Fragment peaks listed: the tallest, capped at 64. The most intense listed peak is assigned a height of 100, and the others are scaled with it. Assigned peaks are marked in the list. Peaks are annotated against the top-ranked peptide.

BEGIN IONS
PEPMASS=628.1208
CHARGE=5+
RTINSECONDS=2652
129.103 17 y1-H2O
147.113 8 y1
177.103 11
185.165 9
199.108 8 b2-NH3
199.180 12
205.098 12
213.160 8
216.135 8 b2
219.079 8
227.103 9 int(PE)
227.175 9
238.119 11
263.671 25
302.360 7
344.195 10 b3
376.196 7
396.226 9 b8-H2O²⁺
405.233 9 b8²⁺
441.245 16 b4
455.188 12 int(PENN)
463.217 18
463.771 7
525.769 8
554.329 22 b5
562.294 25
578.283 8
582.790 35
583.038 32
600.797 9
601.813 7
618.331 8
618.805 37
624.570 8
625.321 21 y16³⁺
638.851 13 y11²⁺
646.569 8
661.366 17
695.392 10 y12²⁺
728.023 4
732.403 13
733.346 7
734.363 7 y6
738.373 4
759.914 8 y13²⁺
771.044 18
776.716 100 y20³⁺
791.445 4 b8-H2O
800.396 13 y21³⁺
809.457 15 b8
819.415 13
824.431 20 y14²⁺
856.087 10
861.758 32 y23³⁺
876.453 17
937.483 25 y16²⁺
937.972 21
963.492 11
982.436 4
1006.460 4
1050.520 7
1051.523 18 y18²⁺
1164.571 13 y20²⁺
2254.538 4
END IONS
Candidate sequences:
1. SKQPLPSAPENNPEEELASKQKNEESKK | 99%
Molecular formula: C132H218N38O50
Monoisotopic mass: 3135.5684 Da
Intensity explained: 47%
Bonds covered: 14 of 27
From protein: Aurora kinase A (AURKA, O14965)
Species: Homo sapiens
Residues whose order the peaks leave open: S1-K2, P6-S7, P9-E10, P13-E14, A18-K22, N23-K27

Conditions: Sample origin: Homo sapiens. Sample conditions: material: cultured breast cancer cells. The peptides come from proteins digested with trypsin. The data were collected using HCD fragmentation.